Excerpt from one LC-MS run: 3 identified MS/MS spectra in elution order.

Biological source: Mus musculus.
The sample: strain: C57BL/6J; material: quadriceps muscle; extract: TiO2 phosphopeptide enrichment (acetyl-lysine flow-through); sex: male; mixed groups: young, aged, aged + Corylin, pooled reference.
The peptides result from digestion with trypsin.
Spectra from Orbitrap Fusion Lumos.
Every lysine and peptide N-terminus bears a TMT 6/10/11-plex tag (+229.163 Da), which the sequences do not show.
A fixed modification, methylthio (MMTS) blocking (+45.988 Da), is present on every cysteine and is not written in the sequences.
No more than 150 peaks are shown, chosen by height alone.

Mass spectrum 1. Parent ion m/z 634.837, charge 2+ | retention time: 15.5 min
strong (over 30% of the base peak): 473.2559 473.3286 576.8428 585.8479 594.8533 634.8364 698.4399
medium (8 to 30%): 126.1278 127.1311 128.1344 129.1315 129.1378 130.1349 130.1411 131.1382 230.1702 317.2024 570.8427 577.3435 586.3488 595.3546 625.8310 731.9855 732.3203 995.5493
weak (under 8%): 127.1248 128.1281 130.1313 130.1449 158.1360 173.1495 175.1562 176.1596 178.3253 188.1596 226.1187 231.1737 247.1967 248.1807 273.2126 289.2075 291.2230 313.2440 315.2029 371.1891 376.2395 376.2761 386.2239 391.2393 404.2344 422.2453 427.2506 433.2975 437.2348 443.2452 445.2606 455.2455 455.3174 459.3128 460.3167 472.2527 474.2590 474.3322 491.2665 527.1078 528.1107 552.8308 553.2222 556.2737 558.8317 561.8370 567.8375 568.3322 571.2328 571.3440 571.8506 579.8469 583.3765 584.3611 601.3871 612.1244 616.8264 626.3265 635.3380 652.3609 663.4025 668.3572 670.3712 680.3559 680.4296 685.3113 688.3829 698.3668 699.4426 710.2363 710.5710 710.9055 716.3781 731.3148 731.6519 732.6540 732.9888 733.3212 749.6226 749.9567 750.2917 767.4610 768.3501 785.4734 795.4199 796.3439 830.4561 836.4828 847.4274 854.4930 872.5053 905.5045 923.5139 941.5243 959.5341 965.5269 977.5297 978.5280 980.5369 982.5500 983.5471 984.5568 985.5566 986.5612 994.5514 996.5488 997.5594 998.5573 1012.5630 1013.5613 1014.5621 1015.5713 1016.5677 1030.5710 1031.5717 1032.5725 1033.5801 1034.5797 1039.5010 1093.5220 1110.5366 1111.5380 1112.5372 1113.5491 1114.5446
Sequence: SSS[+79.9663]PQPK (high, 98%)
Labelled peaks: 126.13 [reporter ion]; 127.12 [reporter ion]; 127.13 [reporter ion]; 128.13 [reporter ion]; 128.13 [reporter ion]; 129.13 [reporter ion]; 129.14 [reporter ion]; 130.13 [reporter ion]; 130.13 [reporter ion]; 130.14 [reporter ion]; 130.14 [reporter ion]; 131.14 [reporter ion]; 226.12 [int(PQ)]; 230.17 [intact tag]; 231.17 [intact tag iso1]; 289.21 [a1]; 317.20 [b1]; 376.24 [a2]; 376.28 [y1]; 386.22 [b2-H2O]; 404.23 [b2]; 455.32 [y2-H2O]; 473.26 [b3-H3PO4]; 473.33 [y2]; 474.26 [b3-H3PO4 iso1]; 474.33 [y2 iso1]; 553.22 [b3-H2O]; 571.23 [b3]; 583.38 [y3-H2O]; 584.36 [y3-NH3]; 585.85 [p-H3PO4^2]; 586.35 [p-H3PO4^2 iso1]; 601.39 [y3]; 625.83 [p-H2O^2]; 634.84 [p^2]; 635.34 [p^2 iso1]; 680.43 [y4-H2O]; 698.37 [b5-H3PO4]; 698.44 [y4]; 699.44 [y4 iso1]; 767.46 [y5-H3PO4]; 768.35 [a5]; 795.42 [b6-H3PO4]; 796.34 [b5]; 847.43 [y5-H2O]; 854.49 [y6-H3PO4]

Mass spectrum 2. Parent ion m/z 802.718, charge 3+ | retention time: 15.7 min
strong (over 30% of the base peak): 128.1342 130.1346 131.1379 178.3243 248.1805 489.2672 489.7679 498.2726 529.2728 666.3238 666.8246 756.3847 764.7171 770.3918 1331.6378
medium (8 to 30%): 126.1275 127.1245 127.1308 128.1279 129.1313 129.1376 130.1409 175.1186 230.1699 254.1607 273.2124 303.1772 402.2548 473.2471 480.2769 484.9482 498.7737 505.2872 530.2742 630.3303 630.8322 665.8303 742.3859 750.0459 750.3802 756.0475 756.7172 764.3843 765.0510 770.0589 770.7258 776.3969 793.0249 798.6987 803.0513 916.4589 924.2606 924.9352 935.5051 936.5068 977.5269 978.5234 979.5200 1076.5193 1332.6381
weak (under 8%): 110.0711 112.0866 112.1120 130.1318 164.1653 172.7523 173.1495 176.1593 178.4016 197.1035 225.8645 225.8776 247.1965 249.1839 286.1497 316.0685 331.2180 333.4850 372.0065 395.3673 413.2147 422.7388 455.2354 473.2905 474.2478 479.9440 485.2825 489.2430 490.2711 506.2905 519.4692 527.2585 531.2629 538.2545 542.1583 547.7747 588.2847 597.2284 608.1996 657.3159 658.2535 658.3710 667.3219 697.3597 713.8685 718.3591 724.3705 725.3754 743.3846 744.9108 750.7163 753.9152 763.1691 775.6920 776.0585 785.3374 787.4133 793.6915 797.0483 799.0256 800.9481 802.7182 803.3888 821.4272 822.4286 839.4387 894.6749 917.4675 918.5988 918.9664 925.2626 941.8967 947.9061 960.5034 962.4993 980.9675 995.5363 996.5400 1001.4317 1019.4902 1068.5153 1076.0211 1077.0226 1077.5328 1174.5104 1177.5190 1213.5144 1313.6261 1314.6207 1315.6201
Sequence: TAAGQEESGRDPRPAT[+79.9663]PSGGR (high, 98%)
Organism: Mus musculus
Labelled peaks: 112.09 [Imm-R-NH3]; 126.13 [reporter ion]; 127.12 [reporter ion]; 127.13 [reporter ion]; 128.13 [reporter ion]; 128.13 [reporter ion]; 129.13 [reporter ion]; 129.14 [reporter ion]; 130.13 [reporter ion]; 130.13 [reporter ion]; 130.14 [reporter ion]; 131.14 [reporter ion]; 175.12 [y1]; 230.17 [intact tag]; 331.22 [b1]; 402.25 [b2]; 455.24 [y5-H2O]; 473.25 [y5]; 473.29 [b3]; 474.25 [y5 iso1]; 489.27 [y10-H3PO4^2]; 489.77 [y10-H3PO4^2 iso1]; 490.27 [y10-H3PO4^2 iso2]; 538.25 [y10^2]; 657.32 [b11-H2O^2]; 658.37 [b5]; 666.32 [b11^2]; 666.82 [b11^2 iso1]; 667.32 [b11^2 iso2]; 724.37 [y8-H3PO4]; 725.38 [y8-H3PO4 iso1]; 770.06 [p-H3PO4^3]; 770.39 [b6-NH3]; 787.41 [b6]; 797.05 [p-NH3^3]; 802.72 [p^3]; 916.46 [b7]; 917.47 [b7 iso1]; 977.53 [y10-H3PO4]; 978.52 [y10-H3PO4 iso1]; 979.52 [y10-H3PO4 iso2]; 1313.63 [b11-H2O]; 1314.62 [b11-NH3]; 1315.62 [b11-NH3 iso1]; 1331.64 [b11]; 1332.64 [b11 iso1]

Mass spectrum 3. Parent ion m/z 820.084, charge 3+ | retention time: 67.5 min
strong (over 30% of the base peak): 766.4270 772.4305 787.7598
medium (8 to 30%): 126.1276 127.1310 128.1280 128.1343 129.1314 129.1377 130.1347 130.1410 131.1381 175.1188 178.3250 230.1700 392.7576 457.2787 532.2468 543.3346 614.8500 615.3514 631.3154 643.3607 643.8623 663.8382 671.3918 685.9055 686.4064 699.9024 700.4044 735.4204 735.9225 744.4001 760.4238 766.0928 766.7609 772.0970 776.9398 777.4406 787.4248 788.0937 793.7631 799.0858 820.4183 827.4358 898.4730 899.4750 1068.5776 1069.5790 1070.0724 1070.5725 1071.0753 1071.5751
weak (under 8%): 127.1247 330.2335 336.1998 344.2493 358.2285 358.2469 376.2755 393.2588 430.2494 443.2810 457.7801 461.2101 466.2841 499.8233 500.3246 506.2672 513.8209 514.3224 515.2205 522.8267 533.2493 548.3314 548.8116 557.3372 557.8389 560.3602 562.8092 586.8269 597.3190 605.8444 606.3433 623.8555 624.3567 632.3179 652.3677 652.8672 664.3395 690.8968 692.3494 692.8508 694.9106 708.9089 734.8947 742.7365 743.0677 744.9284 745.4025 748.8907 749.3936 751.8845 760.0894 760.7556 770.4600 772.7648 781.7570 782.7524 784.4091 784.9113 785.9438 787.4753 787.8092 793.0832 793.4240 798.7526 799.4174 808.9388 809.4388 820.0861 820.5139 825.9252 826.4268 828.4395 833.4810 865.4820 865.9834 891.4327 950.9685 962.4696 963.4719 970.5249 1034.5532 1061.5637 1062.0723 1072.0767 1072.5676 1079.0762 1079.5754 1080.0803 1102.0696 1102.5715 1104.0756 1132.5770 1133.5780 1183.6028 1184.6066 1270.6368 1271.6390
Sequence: QKS[+79.9663]ELSDGIAM[+15.9949]LVAGNDR (high, 98%)
Organism: Mus musculus
Labelled peaks: 126.13 [reporter ion]; 127.12 [reporter ion]; 127.13 [reporter ion]; 128.13 [reporter ion]; 128.13 [reporter ion]; 129.13 [reporter ion]; 129.14 [reporter ion]; 130.13 [reporter ion]; 130.14 [reporter ion]; 131.14 [reporter ion]; 175.12 [y1]; 230.17 [intact tag]; 330.23 [a1]; 358.23 [b1]; 358.25 [b2^2]; 392.76 [b3-H3PO4^2]; 393.26 [b3-H3PO4^2 iso1]; 457.28 [b4-H3PO4^2]; 457.78 [b4-H3PO4^2 iso1]; 461.21 [y4]; 506.27 [b4^2]; 513.82 [b5-H3PO4^2]; 514.32 [b5-H3PO4^2 iso1]; 515.22 [y5-NH3]; 532.25 [y5]; 533.25 [y5 iso1]; 557.34 [b6-H3PO4^2]; 557.84 [b6-H3PO4^2 iso1]; 562.81 [b5^2]; 597.32 [b6-H2O^2]; 614.85 [b7-H3PO4^2]; 615.35 [b7-H3PO4^2 iso1]; 631.32 [y6]; 632.32 [y6 iso1]; 643.36 [b8-H3PO4^2]; 643.86 [b8-H3PO4^2 iso1]; 663.84 [b7^2]; 664.34 [b7^2 iso1]; 692.35 [b8^2]; 692.85 [b8^2 iso1]; 699.90 [b9-H3PO4^2]; 700.40 [b9-H3PO4^2 iso1]; 735.42 [b10-H3PO4^2]; 735.92 [b10-H3PO4^2 iso1]; 744.40 [y7]; 745.40 [y7 iso1]; 748.89 [b9^2]; 749.39 [b9^2 iso1]; 784.41 [b10^2]; 784.91 [b10^2 iso1]; 787.42 [p-H3PO4^3]; 798.75 [p-CH4SO^3]; 808.94 [b11-H3PO4^2]; 809.44 [b11-H3PO4^2 iso1]; 820.09 [p^3]; 827.44 [y8-CH4SO]; 828.44 [y8-CH4SO iso1]; 865.48 [b12-H3PO4^2]; 865.98 [b12-H3PO4^2 iso1]; 891.43 [y8]; 898.47 [y9-CH4SO]; 899.48 [y9-CH4SO iso1]; 962.47 [y9]; 963.47 [y9 iso1]; 1068.58 [y11-CH4SO]; 1069.58 [y11-CH4SO iso1]; 1132.58 [y11]; 1133.58 [y11 iso1]; 1183.60 [y12-CH4SO]; 1184.61 [y12-CH4SO iso1]; 1270.64 [y13-CH4SO]; 1271.64 [y13-CH4SO iso1]